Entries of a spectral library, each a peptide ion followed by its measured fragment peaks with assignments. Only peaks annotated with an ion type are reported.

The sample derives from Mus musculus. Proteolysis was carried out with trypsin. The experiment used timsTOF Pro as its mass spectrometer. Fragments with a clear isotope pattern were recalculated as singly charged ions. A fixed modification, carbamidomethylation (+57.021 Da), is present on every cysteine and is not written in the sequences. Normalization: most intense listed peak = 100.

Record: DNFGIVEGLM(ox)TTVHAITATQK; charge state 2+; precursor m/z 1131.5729
376.2233:1% [y3]
434.1653:5% [b4]
447.2537:1% [y4]
519.2550:3% [a5]
530.2296:1% [b5-NH3]
547.2533:5% [b5]
548.3031:4% [y5]
646.3181:4% [b6]
732.4255:1% [y7]
869.4830:2% [y8]
1122.5645:4% [parent-H2O++]
1715.8951:3% [y16]
1885.9982:1% [y18]
2033.0685:2% [y19]
2147.1165:1% [y20]
2262.1379:100% [parent]
Confidence: 99%

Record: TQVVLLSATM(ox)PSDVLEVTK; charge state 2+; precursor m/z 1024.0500
230.1134:4% [b2]
329.1815:12% [b3]
347.2274:3% [y3]
400.2548:4% [a4]
428.2492:18% [b4]
513.3386:7% [a5]
523.3217:4% [b5-H2O]
541.3328:29% [b5]
589.3530:6% [y5]
636.4065:3% [b6-H2O]
637.3915:5% [b6-NH3]
654.4167:31% [b6]
688.4186:4% [y6]
723.4385:6% [b7-H2O]
741.4487:12% [b7]
794.4733:13% [b8-H2O]
812.4832:8% [b8]
895.5199:4% [b9-H2O]
913.5330:10% [b9]
987.5309:46% [y9]
1042.5562:8% [b10-H2O]
1060.5706:5% [b10]
1134.5688:7% [y10]
1235.6157:10% [y11]
1306.6508:9% [y12]
1393.6801:9% [y13]
1619.8502:3% [y15]
1700.9143:3% [y16-H2O]
2047.0800:100% [parent]
Confidence: 99%

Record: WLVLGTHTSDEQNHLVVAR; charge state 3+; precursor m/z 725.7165
272.1746:6% [a2]
300.1694:5% [b2]
345.2239:2% [y3]
399.2376:4% [b3]
444.2913:4% [y4]
557.3751:5% [y5]
634.3224:2% [y11++]
694.4365:1% [y6]
808.4784:1% [y7]
1065.5724:2% [y9]
1368.6798:4% [y12]
1487.7317:3% [y13-H2O]
1505.7446:9% [y13]
1606.7902:6% [y14]
1663.8112:22% [y15]
1758.8843:1% [y16-H2O]
1776.8951:23% [y16]
1857.9435:2% [y17-H2O]
1875.9655:33% [y17]
1989.0477:12% [y18]
2175.1362:100% [parent]
Confidence: 99%